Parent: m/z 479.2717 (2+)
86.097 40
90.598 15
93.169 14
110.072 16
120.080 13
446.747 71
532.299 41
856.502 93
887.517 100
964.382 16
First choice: unidentified

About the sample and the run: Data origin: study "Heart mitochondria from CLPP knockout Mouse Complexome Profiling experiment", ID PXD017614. Organism(s): Mus musculus. Sample conditions: material: heart mitochondria; extract: digitonin, BN-PAGE gel slices. Protease used: trypsin. Instrument for these spectra: Q Exactive. The software merged each recognised isotope cluster into one peak at charge 1.